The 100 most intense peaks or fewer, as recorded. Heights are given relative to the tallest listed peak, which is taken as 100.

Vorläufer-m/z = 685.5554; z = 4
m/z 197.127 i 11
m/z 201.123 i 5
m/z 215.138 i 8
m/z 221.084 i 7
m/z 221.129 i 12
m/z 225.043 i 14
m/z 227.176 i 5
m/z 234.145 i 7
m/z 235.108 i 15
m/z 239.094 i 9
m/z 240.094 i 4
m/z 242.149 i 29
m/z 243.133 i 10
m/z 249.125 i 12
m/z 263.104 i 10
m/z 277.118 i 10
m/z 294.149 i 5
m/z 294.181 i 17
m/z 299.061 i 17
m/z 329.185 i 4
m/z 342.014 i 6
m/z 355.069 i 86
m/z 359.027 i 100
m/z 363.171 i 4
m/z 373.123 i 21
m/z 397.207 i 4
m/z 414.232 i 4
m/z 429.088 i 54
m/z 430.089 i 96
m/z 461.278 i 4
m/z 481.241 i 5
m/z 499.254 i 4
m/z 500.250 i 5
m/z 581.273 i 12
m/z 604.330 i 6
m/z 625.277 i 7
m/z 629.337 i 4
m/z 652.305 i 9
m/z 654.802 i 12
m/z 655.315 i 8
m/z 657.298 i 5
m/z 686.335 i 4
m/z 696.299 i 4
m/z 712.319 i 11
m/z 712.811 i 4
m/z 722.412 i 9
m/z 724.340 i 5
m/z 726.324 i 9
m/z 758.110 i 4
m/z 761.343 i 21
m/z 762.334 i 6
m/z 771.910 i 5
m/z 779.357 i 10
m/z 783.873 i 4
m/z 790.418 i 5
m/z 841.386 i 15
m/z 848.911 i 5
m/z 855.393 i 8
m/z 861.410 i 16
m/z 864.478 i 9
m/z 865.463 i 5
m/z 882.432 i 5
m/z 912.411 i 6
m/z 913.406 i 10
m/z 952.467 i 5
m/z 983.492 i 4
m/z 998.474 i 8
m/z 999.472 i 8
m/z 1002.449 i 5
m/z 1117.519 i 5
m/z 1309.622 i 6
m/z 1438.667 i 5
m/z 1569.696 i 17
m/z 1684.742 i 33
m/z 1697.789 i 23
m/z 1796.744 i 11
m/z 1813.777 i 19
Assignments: 294.181 y2, 625.277 y5, 724.340 y6, 861.410 y7, 998.474 y8, 581.273 y9^2, 654.802 y10^2, 712.319 y11^2, 1684.742 y13, 1813.777 y14, 329.185 b3, 779.357 b7, 1796.744 y14-NH3, 499.254 b5-H2O, 761.343 b7-H2O, 762.334 b7-NH3, 999.472 y8 isotope
Putative peptide: QSLSTFDFENFDFYHHVSDEFK
Estimated probability: 0.95
Formula: C127H167N29O40
Monoisotopic mass: 2738.1925 Da
Order taken from the database: Q1-L3, S4-D7, N10-F11, S18-E20, F21-K22

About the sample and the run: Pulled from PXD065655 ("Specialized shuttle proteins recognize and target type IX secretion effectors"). Material from Flavobacterium johnsoniae was analysed. Sample details: strain: CJ1827 (streptomycin-resistant derivative of ATCC 17061); material: cell lysate; medium: Casitone Yeast Extract (CYE); extract: anti-GFP co-immunoprecipitation after DSSO cross-linking. The digest was prepared with trypsin. Mass spectrometer used: Q Exactive Plus. The software merged each recognised isotope cluster into one peak at charge 1.